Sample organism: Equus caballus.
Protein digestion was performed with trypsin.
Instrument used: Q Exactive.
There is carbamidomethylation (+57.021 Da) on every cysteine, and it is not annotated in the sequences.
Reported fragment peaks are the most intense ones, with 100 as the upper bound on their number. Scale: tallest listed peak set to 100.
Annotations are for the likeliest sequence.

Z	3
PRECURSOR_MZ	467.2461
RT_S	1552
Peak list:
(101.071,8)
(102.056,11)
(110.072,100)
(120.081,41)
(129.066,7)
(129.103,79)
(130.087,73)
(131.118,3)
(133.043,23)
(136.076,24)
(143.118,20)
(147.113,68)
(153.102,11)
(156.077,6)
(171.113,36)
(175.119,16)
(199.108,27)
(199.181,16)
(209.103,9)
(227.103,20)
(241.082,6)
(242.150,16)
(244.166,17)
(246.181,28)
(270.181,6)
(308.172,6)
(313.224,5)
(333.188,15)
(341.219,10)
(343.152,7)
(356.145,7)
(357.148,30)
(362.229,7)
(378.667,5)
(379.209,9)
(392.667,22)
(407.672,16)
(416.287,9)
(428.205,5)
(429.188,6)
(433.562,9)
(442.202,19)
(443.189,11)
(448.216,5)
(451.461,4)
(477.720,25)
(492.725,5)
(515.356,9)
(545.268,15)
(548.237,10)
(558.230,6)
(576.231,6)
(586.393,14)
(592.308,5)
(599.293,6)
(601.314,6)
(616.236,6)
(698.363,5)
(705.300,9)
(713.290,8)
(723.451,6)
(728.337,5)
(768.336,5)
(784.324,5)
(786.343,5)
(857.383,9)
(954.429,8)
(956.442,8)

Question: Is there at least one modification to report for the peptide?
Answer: No, none.

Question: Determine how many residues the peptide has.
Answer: Peptide length = 13 residues.

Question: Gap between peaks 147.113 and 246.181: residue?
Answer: The gap comes to 99.068. The residue that fits is valine (V), residue mass 99.068.

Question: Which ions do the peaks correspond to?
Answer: 147.113 (y1+ +K); 246.181 (y2+ +V); 416.287 (y4+ +AV); 515.356 (y5+ +V); 586.393 (y6+ +A); 723.451 (y7+ +H); 362.229 (y7++); 601.314 (y11++); 433.562 (y12+++ +P); 199.108 (b2+ +TP); 407.672 (b7++); 443.189 (b8++ +A); 492.725 (b9++ +V); 129.103 (y1-H2O+); 130.087 (y1-NH3+); 592.308 (y11-H2O++); 171.113 (a2+); 209.103 (int. HA); 227.103 (int. PE); 242.150 (int. AVA); 270.181 (int. VAV); 308.172 (int. HAV); 341.219 (int. AVAV); 356.145 (int. PEE); 379.209 (int. HAVA); 429.188 (int. GYHA); 576.231 (int. PEEGY); 713.290 (int. PEEGYH); 102.056 (Imm-E); 110.072 (Imm-H); 136.076 (Imm-Y)

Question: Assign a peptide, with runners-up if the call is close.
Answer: TPEEGYHAVAVVK
Assignment confidence: confident, 99%
Not ruled out: none in contention